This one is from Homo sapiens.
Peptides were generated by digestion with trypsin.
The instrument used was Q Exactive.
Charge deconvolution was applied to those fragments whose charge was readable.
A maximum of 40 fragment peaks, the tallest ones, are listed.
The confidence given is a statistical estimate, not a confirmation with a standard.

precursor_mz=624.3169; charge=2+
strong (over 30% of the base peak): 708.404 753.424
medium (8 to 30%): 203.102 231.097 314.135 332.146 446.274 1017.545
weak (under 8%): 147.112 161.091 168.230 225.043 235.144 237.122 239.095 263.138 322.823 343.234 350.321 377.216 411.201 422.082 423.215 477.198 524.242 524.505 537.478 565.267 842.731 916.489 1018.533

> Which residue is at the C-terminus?
Lysine, i.e. K.

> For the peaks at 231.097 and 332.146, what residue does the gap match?
The difference is 101.049, which corresponds to threonine (T), residue mass 101.048.

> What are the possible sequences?
TETYPQGQPVK (prob. 0.99)

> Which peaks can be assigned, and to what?
753.42: y7
231.10: b2
203.10: a2
332.15: b3
314.14: b3-H2O
1017.55: y9
916.49: y8
411.20: internal PQGQ
343.23: y3
377.22: y7++
477.20: b4-H2O
147.11: y1

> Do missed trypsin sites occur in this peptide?
No missed sites.

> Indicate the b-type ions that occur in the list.
b2 and b3.

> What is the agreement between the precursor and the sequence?
The deviation from the calculated m/z of 624.3170 is -0.1 ppm.